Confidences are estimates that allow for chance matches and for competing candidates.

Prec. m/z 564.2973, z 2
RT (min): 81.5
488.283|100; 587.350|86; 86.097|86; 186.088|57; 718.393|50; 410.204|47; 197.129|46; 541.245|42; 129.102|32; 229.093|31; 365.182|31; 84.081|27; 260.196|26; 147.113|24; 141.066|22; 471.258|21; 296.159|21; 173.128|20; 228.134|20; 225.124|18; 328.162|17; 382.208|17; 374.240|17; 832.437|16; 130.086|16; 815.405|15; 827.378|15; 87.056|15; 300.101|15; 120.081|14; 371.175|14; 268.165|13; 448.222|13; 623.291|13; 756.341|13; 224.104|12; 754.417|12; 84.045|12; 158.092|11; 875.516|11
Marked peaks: 147.113 y1 +K | 260.196 y2 +L | 374.240 y3 +N | 488.283 y4 +N | 587.350 y5 +V | 718.393 y6 +M | 832.437 y7 +N | 225.124 b2 +[-17.0265]-QL | 296.159 b3 +A | 410.204 b4 +N | 541.245 b5 +M | 129.102 y1-H2O | 130.086 y1-NH3 | 471.258 y4-NH3 | 815.405 y7-NH3 | 623.291 b6-NH3 | 84.045 a1 | 197.129 a2 | 268.165 a3 | 382.208 a4 | 158.092 internal AN-CO | 186.088 internal AN | 228.134 internal NL | 229.093 internal NN | 328.162 internal VNN | 84.081 imm. K-NH3 | 86.097 imm. L/I | 87.056 imm. N
Proposed sequence: [-17.0265]-QLANMVNNLK (confidence 99%)
Theoretical neutral mass: 1126.5805 Da | Error: -0.4 ppm | Intensity explained: 83% | Bond coverage: 8 of 9 | From protein: E3 ubiquitin-protein ligase TRIM21 (TRIM21, P19474) | Protein's organism: Homo sapiens | Precursor neutral mass: 1126.580 Da

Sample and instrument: The sample was taken from Homo sapiens. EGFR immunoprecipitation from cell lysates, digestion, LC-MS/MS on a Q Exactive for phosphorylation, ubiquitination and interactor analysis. Sample details: material: cells; genotype: wild type EGFR; treatment: EGF; extract: EGFR immunoprecipitate; method: AP-MS, Q Exactive. Proteins were digested with trypsin. The fragmentation method was HCD.